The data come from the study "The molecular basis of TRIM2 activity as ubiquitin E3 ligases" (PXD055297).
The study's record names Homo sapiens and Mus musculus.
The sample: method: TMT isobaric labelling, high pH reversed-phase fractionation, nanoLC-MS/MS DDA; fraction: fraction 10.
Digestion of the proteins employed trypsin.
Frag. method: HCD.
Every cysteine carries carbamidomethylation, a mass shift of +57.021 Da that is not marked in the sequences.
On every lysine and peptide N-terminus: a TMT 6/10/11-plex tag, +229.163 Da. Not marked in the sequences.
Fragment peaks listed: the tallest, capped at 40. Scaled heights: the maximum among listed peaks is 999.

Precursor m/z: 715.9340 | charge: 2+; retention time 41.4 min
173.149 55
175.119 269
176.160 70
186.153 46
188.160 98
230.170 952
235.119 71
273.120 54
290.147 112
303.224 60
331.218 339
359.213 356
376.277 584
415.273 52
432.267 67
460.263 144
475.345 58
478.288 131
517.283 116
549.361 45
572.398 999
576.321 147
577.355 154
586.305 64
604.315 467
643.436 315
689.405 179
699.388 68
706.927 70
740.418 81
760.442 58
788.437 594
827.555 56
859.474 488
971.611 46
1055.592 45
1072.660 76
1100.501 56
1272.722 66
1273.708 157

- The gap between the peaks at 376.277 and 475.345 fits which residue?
  gap=99.068; residue=valine (V); residue mass=99.068

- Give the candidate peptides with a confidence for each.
  ETGSIAAPVK
Match confidence: 99%

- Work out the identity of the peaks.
  230.170 [intact tag], 331.218 [a1+], 359.213 [b1+], 376.277 [y1+], 432.267 [a2+], 460.263 [b2+], 475.345 [y2+], 517.283 [b3+], 572.398 [y3+], 576.321 [a4+], 586.305 [b4-H2O+], 604.315 [b4+], 643.436 [y4+], 699.388 [b5-H2O+], 706.927 [p-H2O++], 760.442 [a6+], 788.437 [b6+], 827.555 [y6+], 859.474 [b7+], 971.611 [y8+], 1055.592 [b9+], 1072.660 [y9+]

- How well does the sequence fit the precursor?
  The calculated m/z is 715.9346, so the error is -0.8 ppm.

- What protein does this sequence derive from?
  MBT domain-containing protein 1 (MBTD1, Q05BQ5, Homo sapiens), residues 472 to 481; it is shared, with other genes numbering 1.

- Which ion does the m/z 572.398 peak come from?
  The identity of the m/z 572.398 peak is y3+: the last 3 residues (PVK), charge 1+.

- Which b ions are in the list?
  b1, b2, b3, b4, b6, b7 and b9.